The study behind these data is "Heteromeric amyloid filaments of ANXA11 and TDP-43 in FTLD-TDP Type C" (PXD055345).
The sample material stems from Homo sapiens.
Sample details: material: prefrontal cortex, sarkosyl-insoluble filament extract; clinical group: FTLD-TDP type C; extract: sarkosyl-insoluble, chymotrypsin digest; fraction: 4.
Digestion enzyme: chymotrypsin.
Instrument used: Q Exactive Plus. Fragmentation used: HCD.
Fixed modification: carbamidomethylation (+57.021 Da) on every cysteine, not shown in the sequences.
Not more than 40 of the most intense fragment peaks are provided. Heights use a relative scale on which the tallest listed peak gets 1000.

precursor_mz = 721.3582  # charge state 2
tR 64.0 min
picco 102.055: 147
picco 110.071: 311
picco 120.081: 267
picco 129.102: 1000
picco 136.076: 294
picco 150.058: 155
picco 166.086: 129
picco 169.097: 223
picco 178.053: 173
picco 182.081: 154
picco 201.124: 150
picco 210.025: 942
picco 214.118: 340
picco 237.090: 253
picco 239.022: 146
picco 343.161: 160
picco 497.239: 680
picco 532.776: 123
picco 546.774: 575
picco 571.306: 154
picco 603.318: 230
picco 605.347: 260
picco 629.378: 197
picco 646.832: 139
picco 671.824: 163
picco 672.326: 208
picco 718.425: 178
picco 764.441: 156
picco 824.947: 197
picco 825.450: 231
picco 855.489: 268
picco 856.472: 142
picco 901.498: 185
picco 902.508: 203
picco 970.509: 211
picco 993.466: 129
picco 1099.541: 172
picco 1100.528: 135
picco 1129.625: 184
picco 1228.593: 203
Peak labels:
* 497.24 = b8^2+
* 546.77 = b9^2+
* 214.12 = b2
* 110.07 = imm. H
* 855.49 = y7
* 605.35 = y5
* 237.09 = y2
* 603.32 = b10^2+
* 970.51 = y8
* 672.33 = y11^2+ iso1
* 1228.59 = y10
* 718.43 = y6
* 1099.54 = y9
* 671.82 = y11^2+
* 343.16 = b3
* 150.06 = y1
* 201.12 = int. IS
* 102.06 = imm. E
* 646.83 = b11^2+
* 993.47 = b8
Putative IDs:
- VNEEDHLRVISM, 99%
Molecular formula: C60H100N18O21S | Monoisotopic mass: 1440.7031 Da | Matched intensity: 49% | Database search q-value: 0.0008 | Cleavage: one end was not made by the enzyme | Stretches of unproven order: none